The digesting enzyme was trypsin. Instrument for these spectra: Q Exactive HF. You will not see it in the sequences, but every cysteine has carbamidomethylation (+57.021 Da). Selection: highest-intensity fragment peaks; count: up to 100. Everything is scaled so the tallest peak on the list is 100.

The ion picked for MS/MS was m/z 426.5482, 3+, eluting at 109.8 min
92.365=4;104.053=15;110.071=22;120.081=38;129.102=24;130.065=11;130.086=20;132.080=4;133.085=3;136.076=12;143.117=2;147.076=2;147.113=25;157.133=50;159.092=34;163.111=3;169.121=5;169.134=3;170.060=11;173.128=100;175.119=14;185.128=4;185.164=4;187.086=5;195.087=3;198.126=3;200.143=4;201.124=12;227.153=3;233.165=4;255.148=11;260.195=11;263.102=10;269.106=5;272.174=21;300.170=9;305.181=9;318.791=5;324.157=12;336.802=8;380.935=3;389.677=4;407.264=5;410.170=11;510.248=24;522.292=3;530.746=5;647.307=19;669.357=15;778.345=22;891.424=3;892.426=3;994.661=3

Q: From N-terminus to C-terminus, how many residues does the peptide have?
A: A total of 10 residues.

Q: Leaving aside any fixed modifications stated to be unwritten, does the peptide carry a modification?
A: No reportable modification.

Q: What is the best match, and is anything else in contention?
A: SLWLMHGMFR (confidence 0.99)

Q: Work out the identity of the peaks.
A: M immonium = 104.053, H immonium = 110.071, F immonium = 120.081, W immonium = 159.092, a_2 = 173.128, y_1 = 175.119, int(HG) = 195.087, b_2 = 201.124, int(MH) = 269.106, int(LW-CO) = 272.174, int(LW) = 300.170, y_5²⁺ = 324.157, y_6²⁺ = 389.677, y_4 = 510.248, y_8-NH3²⁺ = 530.746, y_5 = 647.307, y_6 = 778.345, y_7 = 891.424

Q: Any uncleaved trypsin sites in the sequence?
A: No missed sites.

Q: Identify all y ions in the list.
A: y1, y4, y5, y6 and y7.

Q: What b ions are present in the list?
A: b2.